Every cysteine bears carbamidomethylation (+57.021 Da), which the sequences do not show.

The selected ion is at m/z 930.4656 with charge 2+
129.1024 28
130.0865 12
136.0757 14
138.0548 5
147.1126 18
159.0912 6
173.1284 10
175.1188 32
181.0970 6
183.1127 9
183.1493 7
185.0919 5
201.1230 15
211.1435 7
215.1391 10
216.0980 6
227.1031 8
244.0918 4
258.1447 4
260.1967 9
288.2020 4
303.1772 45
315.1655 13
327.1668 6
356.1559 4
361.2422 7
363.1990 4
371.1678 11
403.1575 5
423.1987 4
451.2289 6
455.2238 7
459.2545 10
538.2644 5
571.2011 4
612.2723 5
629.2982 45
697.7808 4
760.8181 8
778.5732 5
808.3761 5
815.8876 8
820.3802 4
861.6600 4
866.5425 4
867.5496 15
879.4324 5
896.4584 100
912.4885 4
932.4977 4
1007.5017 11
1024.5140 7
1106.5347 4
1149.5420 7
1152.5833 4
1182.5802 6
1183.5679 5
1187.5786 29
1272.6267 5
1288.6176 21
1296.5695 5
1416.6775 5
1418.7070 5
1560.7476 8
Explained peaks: y_8 896.4584 | y_5 629.2982 | y_2 303.1772 | y_1 175.1188 | y_10 1187.5786 | y_11 1288.6176 | b_2 201.1230 | immonium Y 136.0757 | a_2 173.1284 | b_2-H2O 183.1127 | y_15 1560.7476 | int. LP 211.1435 | int. LP-CO 183.1493 | y_9 1024.5140 | int. SGA 216.0980 | y_13 1416.6775 | y_8-NH3 879.4324 | y_5-NH3 612.2723 | int. TVG 258.1447 | int. DQ 244.0918
Peptide call: VTVGSGATYQPGLPNDQR
Posterior probability: 0.99
Modifications: none
Formula: C79H126N24O28
Calculated mass: 1858.9173 Da
Mass error: -0.4 ppm
Matched intensity: 54%
Bond coverage: 10 of 17
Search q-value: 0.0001
Observed mass: 1858.917 Da
Order not fixed by the main ion series: V1-T2, G4-S5, G6-A7, P11-L13, P14-D16

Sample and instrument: Sampled organism(s): Schistosoma mansoni. Protein digestion was performed with trypsin.